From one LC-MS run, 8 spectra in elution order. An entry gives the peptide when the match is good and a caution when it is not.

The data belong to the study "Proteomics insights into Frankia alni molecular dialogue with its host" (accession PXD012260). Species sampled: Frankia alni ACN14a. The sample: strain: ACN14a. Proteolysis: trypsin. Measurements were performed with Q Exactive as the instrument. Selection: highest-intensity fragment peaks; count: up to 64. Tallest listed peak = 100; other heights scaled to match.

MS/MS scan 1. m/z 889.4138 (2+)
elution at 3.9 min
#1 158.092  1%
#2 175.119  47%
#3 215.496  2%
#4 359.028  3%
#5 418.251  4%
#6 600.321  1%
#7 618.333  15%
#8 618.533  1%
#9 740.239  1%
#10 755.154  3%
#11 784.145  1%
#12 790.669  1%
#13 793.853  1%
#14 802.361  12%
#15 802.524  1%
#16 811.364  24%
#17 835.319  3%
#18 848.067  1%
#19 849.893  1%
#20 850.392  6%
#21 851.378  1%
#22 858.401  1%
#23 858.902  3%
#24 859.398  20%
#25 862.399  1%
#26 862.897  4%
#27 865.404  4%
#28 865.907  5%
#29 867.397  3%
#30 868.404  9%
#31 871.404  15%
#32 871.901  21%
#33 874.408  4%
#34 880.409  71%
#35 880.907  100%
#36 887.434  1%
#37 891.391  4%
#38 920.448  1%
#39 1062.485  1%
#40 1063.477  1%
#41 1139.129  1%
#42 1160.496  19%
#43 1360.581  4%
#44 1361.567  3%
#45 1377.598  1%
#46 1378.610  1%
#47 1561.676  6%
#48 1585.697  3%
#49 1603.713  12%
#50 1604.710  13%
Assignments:
mz,ion
175.119,y1
418.251,y3
618.333,y5
887.434,y8
891.391,b11
1160.496,b14
1360.581,b16
1603.713,b18
802.361,b18++
158.092,y1-NH3
600.321,y5-H2O
1585.697,b18-H2O
793.853,b18-NH3++
880.409,prec-H2O++
880.907,prec-NH3++
1604.710,b18 isotope
Putative peptide: SGSGSGGSTGRPGDAESRR (confidence 60%)

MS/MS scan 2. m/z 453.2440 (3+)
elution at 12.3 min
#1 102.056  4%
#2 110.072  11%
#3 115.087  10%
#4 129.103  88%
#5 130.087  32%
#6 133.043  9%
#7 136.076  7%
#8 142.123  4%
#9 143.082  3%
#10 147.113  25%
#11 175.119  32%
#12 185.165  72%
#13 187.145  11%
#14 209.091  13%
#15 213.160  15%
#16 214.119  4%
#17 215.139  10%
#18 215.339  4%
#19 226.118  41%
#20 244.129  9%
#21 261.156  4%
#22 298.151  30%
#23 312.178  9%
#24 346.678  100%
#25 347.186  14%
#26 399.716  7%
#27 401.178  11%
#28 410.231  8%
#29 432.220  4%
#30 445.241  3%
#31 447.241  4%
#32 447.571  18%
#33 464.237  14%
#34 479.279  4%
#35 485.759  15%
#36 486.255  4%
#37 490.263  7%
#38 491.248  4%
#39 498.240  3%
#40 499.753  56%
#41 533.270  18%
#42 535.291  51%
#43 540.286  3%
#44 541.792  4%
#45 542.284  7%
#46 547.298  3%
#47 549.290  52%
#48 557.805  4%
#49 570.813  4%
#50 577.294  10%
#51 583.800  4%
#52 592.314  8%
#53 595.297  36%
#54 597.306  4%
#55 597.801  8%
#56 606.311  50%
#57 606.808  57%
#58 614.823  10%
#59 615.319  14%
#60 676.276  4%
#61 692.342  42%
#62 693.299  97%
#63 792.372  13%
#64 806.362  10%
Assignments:
mz,ion
147.113,y1
261.156,y2
479.279,y8++
410.231,y10+++
401.178,b3
399.716,b6++
464.237,b7++
499.753,b8++
549.290,b9++
606.311,b10++
129.103,y1-H2O
130.087,y1-NH3
244.129,y2-NH3
491.248,b8-NH3++
540.286,b9-H2O++
597.306,b10-H2O++
597.801,b10-NH3++
102.056,a1
447.241,prec-H2O+++
447.571,prec-NH3+++
606.808,b10++ isotope
Putative peptide: ERDQLREAVNK (confidence 99%)
Bonds covered: 7 of 10; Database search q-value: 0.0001; Protein match: Carveol dehydrogenase (FRAAL0316, Q0RTV6); Position in protein: 79-89
Likely also present: LVC[Carbamidomethyl]TQER, charge 2, m/z 453.23; its peaks: y1 175.119, b2 213.160, y3 432.220, y4 533.270, y5 693.299, y6 792.372

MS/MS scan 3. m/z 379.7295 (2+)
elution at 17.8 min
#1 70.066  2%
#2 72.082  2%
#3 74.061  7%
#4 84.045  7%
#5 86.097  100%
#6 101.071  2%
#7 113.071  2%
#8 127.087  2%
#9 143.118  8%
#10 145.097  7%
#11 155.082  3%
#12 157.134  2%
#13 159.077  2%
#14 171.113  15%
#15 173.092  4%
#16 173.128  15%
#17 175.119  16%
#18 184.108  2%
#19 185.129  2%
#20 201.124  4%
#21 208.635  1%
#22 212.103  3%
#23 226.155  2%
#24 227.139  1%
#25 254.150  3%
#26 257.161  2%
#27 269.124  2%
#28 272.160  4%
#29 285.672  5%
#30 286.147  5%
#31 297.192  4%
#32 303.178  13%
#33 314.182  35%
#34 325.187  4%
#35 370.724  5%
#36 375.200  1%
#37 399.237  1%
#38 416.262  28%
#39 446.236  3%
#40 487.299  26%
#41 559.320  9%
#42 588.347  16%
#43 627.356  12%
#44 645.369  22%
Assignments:
mz,ion
175.119,y1
303.178,y2
416.262,y3
487.299,y4
588.347,y5
645.369,y6
171.113,b2
272.160,b3
399.237,y3-NH3
285.672,y5-H2O++
627.356,y6-H2O
314.182,y6-H2O++
254.150,b3-H2O
325.187,b4-H2O
143.118,a2
370.724,prec-H2O++
145.097,internal-TA-CO
155.082,internal-TA-H2O
157.134,internal-AI-CO
159.077,internal-GT
173.092,internal-TA
185.129,internal-AI
74.061,T immonium
84.045,Q-NH3 immonium
86.097,L/I immonium
101.071,Q immonium
Putative peptide: LGTAIQR (confidence 99%)
Bonds covered: 6 of 6; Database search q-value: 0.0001; Protein match: Elongation factor G (fusA, Q0RRS4); Position in protein: 426-432

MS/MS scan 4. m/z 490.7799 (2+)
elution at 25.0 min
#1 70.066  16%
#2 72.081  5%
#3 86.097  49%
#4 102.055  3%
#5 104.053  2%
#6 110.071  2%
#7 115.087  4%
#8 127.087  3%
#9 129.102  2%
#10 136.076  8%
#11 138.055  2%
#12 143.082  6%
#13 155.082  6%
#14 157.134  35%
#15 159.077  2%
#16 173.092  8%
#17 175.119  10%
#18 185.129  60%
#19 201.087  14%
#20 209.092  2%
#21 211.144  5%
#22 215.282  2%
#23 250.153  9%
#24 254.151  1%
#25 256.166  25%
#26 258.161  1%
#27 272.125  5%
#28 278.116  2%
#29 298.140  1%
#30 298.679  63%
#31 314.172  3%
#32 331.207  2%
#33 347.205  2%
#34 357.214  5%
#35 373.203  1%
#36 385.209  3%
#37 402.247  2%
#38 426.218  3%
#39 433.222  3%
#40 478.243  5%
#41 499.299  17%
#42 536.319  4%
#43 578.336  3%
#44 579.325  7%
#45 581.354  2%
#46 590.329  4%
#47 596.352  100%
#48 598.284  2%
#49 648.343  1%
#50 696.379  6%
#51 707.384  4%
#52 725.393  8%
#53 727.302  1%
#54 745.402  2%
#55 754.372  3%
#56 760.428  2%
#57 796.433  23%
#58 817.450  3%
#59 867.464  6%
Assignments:
mz,ion
175.119,y1
331.207,y3
402.247,y4
499.299,y5
250.153,y5++
596.352,y6
298.679,y6++
725.393,y7
796.433,y8
867.464,y9
185.129,b2
256.166,b3
385.209,b4
157.134,a2
357.214,a4
115.087,internal-AA-CO
143.082,internal-AA
173.092,internal-AE-CO
201.087,internal-AE
272.125,internal-AAE
298.140,internal-AEP
70.066,P immonium
72.081,V immonium
86.097,L/I immonium
102.055,E immonium
Putative peptide: LAAEPPAGVR (confidence 99%)
Bonds covered: 8 of 9; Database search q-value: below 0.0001; Protein match: [acyl-carrier-protein] S-malonyltransferase (FRAAL5668, Q0RE14); Position in protein: 176-185

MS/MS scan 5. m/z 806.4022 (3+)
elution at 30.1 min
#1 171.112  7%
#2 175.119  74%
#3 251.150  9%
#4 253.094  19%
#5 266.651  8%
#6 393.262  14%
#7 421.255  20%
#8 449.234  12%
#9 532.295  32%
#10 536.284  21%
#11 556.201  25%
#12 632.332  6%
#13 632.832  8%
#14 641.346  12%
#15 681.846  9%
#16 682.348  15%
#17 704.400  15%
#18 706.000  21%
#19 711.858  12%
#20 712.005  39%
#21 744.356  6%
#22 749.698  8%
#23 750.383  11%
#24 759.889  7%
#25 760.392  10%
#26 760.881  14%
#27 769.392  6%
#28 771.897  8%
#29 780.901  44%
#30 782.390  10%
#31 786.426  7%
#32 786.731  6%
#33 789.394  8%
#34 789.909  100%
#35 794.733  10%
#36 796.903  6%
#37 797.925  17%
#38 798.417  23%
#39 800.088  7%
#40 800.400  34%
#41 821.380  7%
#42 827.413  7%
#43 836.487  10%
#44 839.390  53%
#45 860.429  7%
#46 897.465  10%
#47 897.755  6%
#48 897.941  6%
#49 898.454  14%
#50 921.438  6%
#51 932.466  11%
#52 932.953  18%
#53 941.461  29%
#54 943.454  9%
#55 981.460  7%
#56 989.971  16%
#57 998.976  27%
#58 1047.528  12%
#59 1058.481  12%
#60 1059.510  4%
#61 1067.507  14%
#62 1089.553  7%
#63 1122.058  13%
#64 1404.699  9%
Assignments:
mz,ion
175.119,y1
532.295,y5
266.651,y5++
897.465,y8
449.234,y8++
641.346,y11++
789.909,y14++
897.941,y16++
941.461,y17++
998.976,y18++
1067.507,y19++
712.005,y19+++
749.698,y20+++
171.112,b2
421.255,b4
536.284,b5
839.390,b8
943.454,b17++
632.332,y11-H2O++
632.832,y11-NH3++
780.901,y14-H2O++
932.466,y17-H2O++
932.953,y17-NH3++
989.971,y18-H2O++
821.380,b8-H2O
393.262,a4
800.400,prec-H2O+++
251.150,internal-IH
253.094,internal-HD
682.348,internal-PAELRD
Putative peptide: GLIHDSTDPAELRDHLDSGGRR (confidence 99%)
Bonds covered: 10 of 21; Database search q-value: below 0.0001; Protein match: Tyrosine--tRNA ligase (tyrS, Q0RCE1); Position in protein: 13-34

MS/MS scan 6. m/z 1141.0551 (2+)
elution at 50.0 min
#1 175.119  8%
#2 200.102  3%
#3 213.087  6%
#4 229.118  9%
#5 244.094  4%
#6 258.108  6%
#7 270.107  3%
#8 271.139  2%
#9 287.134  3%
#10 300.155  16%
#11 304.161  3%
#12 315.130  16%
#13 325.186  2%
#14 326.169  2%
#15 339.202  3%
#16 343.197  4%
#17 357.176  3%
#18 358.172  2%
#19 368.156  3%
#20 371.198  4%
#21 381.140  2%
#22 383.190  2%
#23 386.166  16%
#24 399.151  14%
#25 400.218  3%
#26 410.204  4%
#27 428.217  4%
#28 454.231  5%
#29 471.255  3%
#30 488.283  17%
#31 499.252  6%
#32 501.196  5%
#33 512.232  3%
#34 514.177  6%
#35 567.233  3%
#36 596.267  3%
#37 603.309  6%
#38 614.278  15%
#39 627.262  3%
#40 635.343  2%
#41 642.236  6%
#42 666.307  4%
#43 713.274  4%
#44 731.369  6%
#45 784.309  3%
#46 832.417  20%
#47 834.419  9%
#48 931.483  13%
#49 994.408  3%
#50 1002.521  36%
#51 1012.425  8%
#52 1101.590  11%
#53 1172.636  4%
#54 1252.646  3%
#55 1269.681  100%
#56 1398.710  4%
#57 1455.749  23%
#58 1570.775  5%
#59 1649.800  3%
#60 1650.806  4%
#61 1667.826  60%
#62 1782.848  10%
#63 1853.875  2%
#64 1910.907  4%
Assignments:
mz,ion
175.119,y1
304.161,y2
488.283,y4
603.309,y5
731.369,y6
832.417,y7
931.483,y8
1002.521,y9
1101.590,y10
1172.636,y11
1269.681,y12
635.343,y12++
1398.710,y13
1455.749,y14
1570.775,y15
1667.826,y16
834.419,y16++
1782.848,y17
1853.875,y18
1910.907,y19
229.118,b2
300.155,b3
428.217,b5
499.252,b6
614.278,b7
1012.425,b11
287.134,y2-NH3
400.218,y3-NH3
471.255,y4-NH3
1252.646,y12-NH3
1649.800,y16-H2O
1650.806,y16-NH3
410.204,b5-H2O
596.267,b7-H2O
994.408,b11-H2O
200.102,internal-AAG
213.087,internal-DP
244.094,internal-QD
258.108,internal-DAA
270.107,internal-PDG
271.139,internal-AAGA
315.130,internal-QDA
339.202,internal-PAVA
399.151,internal-ADPD
Putative peptide: LDAAGADPDGEPAVAVTQDALER (confidence 99%)
Bonds covered: 20 of 22; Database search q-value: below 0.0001; Protein match: Transcriptional regulator (FRAAL2174, Q0RNR3); Position in protein: 825-847

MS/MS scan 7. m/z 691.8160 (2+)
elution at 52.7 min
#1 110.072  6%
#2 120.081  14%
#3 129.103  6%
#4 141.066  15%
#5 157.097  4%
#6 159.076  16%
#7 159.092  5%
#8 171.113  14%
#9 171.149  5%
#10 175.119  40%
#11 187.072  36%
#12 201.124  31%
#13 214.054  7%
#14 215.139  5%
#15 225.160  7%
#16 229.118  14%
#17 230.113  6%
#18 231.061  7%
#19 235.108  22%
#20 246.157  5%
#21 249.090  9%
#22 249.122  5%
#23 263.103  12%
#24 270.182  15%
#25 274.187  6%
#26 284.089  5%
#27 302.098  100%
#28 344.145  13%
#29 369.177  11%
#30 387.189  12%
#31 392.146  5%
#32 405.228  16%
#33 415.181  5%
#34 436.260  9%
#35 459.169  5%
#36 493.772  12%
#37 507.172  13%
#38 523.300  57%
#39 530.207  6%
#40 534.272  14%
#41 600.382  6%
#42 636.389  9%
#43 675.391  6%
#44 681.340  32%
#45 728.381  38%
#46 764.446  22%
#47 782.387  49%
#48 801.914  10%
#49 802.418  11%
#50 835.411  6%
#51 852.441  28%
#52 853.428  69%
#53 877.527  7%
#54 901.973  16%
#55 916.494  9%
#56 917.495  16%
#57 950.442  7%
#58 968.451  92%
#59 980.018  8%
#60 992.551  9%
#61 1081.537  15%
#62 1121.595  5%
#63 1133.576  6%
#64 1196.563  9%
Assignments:
mz,ion
175.119,y1
274.187,y2
405.228,y3
534.272,y4
681.340,y5
782.387,y6
853.428,y7
968.451,y8
1081.537,y9
1196.563,y10
187.072,b2
302.098,b3
415.181,b4
530.207,b5
835.411,y7-H2O
950.442,y8-H2O
284.089,b3-H2O
159.076,a2
387.189,a4
201.124,internal-DL-CO
229.118,internal-DL
231.061,internal-DD
249.122,internal-TF
344.145,internal-DDL
459.169,internal-DDLD
120.081,F immonium
Putative peptide: ADDLDATFEMVR (confidence 99%)
Bonds covered: 10 of 11; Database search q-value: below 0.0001; Protein match: Lyase (FRAAL2073, Q0RP13); Position in protein: 87-98
Likely also present: DFEDIQIPPGPR, charge 2, m/z 692.35; its peaks: b2 263.103, b3 392.146, b4 507.172, y5 523.300, y7 764.446, y8 877.527, y9 992.551, y10 1121.595

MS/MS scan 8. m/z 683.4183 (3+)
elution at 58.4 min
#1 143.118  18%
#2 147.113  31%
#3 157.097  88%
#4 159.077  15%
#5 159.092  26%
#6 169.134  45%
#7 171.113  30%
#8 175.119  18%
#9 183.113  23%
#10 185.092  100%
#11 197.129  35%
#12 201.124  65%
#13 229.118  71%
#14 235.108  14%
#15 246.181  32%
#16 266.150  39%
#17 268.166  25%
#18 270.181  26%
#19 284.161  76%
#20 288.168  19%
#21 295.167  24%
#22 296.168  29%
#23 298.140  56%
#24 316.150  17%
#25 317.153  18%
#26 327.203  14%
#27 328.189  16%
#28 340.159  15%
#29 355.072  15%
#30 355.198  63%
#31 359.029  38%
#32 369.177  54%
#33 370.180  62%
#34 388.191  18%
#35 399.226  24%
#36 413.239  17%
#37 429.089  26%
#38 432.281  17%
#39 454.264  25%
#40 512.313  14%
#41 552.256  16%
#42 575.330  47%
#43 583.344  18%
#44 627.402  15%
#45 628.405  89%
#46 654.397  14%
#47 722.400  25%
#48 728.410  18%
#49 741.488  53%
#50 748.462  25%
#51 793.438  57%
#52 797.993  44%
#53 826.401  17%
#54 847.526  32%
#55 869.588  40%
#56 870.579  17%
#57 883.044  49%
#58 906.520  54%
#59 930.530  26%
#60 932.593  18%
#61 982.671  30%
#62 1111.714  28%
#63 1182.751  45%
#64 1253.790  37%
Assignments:
mz,ion
147.113,y1
246.181,y2
432.281,y4
628.405,y6
741.488,y7
869.588,y8
982.671,y9
1111.714,y10
1182.751,y11
1253.790,y12
627.402,y12++
748.462,y14++
797.993,y15++
847.526,y16++
883.044,y17++
932.593,y18++
185.092,b2
284.161,b3
355.198,b4
454.264,b5
266.150,b3-H2O
157.097,a2
327.203,a4
143.118,internal-VA-CO
169.134,internal-PV-CO
171.113,internal-VA
197.129,internal-PV
201.124,internal-VE-CO
229.118,internal-VE
268.166,internal-PVA
270.181,internal-VAV
328.189,internal-VVE
399.226,internal-AVVE
413.239,internal-VELA
Putative peptide: SPVAVVELAAELKLPVSVVK (confidence 99%)
Bonds covered: 15 of 19; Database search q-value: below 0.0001; Protein match: DUF742 domain-containing protein (FRAAL0485, Q0RTE1); Position in protein: 58-77
Likely also present: SDYPNQINNVLAFPGVFR, charge 3, m/z 684.35; its peaks: y1 175.119, y5 575.330, y6 722.400, y7 793.438, y8 906.520